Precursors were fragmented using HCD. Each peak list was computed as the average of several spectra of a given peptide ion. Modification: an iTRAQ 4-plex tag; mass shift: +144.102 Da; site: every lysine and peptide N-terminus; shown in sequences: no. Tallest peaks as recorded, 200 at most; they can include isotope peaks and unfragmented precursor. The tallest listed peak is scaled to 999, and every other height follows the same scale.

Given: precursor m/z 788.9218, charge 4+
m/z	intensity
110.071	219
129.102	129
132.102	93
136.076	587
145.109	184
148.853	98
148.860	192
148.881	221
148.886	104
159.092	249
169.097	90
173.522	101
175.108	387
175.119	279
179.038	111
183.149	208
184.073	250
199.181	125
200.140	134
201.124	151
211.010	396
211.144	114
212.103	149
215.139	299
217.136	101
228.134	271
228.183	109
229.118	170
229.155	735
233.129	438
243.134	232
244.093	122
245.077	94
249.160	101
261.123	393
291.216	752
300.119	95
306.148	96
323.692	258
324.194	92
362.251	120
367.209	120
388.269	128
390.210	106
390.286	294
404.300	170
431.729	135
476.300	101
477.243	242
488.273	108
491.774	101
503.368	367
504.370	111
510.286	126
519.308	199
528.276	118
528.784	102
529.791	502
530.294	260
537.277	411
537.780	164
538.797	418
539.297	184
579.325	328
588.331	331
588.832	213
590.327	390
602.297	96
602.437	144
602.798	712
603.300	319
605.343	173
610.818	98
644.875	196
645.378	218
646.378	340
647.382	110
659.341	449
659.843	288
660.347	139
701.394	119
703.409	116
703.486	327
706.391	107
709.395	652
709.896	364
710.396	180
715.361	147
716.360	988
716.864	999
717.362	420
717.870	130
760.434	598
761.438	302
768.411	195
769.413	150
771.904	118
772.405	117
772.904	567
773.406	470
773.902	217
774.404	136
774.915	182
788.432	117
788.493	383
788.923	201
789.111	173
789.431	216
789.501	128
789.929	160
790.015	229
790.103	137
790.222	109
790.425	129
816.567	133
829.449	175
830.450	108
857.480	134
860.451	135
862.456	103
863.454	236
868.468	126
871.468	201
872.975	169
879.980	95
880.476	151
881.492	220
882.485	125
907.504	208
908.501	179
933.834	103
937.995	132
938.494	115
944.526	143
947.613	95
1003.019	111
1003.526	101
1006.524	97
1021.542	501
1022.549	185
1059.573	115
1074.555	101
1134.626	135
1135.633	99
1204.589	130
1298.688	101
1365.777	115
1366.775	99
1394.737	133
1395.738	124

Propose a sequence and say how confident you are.
1. KNDPNSEMINLLTPYINFGIISSQR (confidence 0.99)

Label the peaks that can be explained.
imm. Y at 136.076, whole tag at 145.109, y1 at 175.119, b3 2+ at 323.692, b3 2+ 13C at 324.194, y3 at 390.210, y4 at 477.243, b7-H2O 2+ at 528.276, b7-H2O 2+ 13C at 528.784, b7 2+ at 537.277, b7 2+ 13C at 537.780, y5 at 590.327, b8 2+ at 602.798, b8 2+ 13C at 603.300, b3 at 646.378, b3 13C at 647.382, b9 2+ at 659.341, b9 2+ 13C at 659.843, b9 2+ 13C2 at 660.347, y6 at 703.409, b10 2+ at 716.360, b10 2+ 13C at 716.864, b10 2+ 13C2 at 717.362, b10 2+ 13C3 at 717.870, y7 at 760.434, y7 13C at 761.438, b11 2+ at 772.904, b11 2+ 13C at 773.406, b11 2+ 13C2 at 773.902, b11 2+ 13C3 at 774.404, parent 4+ at 788.923, b12 2+ at 829.449, b5 at 857.480, b13-NH3 2+ at 871.468, b13 2+ at 879.980, b13 2+ 13C at 880.476, y8 at 907.504, y8 13C at 908.501, y9 at 1021.542, y9 13C at 1022.549, y10 at 1134.626, y10 13C at 1135.633, b8 at 1204.589, y12 at 1394.737, y12 13C at 1395.738

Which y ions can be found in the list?
y1, y3, y4, y5, y6, y7, y8, y9, y10 and y12.

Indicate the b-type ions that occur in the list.
b3, b5, b7, b8, b9, b10, b11, b12 and b13.

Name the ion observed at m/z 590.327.
m/z 590.327 is due to y5, that is, the last 5 residues (ISSQR), charge 1+.